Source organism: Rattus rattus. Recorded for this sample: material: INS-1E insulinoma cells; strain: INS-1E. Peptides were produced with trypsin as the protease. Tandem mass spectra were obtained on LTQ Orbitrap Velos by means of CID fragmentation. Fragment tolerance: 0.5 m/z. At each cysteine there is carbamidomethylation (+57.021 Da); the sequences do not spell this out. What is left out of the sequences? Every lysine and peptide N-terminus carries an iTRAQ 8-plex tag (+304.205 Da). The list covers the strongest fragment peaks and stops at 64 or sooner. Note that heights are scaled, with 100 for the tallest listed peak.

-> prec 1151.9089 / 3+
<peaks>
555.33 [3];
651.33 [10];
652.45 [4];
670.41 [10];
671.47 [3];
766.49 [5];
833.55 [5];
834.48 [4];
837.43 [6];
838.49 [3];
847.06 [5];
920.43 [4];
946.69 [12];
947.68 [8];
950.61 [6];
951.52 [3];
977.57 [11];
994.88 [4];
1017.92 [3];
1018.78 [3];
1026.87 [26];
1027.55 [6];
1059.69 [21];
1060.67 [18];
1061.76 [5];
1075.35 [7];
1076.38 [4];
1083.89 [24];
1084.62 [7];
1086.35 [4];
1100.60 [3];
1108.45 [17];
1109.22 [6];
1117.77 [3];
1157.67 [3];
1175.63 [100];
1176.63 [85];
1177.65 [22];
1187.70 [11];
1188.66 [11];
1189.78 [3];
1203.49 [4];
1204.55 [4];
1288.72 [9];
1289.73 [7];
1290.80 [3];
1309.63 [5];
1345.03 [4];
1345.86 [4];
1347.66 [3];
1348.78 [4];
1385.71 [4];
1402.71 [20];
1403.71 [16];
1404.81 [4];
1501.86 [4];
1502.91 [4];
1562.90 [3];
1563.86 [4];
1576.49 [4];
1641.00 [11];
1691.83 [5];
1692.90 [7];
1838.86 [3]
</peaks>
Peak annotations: y5 at 651.33, y6 at 766.49, y7 at 837.43, y8 at 950.61, y10 at 1175.63, y11 at 1288.72, y12 at 1402.71, y13 at 1501.86, b2 at 555.33, b3 at 670.41, b4 at 833.55, b6 at 1059.69, b7 at 1187.70, b8 at 1347.66, b10 at 1562.90, b11 at 1691.83, b12 at 1838.86, b14++ at 1026.87, b15++ at 1083.89, y10-H2O at 1157.67, y12-NH3 at 1385.71, y16++ or b5 at 946.69, b3 iso1 at 671.47, y7 iso1 at 838.49, y8 iso1 at 951.52, b6 iso1 at 1060.67, y10 iso1 at 1176.63, y11 iso1 at 1289.73, y12 iso1 at 1403.71, y13 iso1 at 1502.91, b10 iso1 at 1563.86
Putative IDs:
1) HLDYLIQCTNEM[Oxidation]NVNIPQLADSLFER (almost certain, 99%)
Elemental formula: C143[13C]7H237N40[15N]O48S2
Error: +1.1 ppm
Matched intensity: 69%
Backbone bonds with an ion: 17 of 25
Protein match: Phosphatidylinositol-binding clathrin assembly protein (Picalm, O55012)
Position in protein: 41-66
Neutral mass: 3452.705 Da
Order not fixed by the main ion series: H1-L2, T9-N10, P17-Q18, S22-R26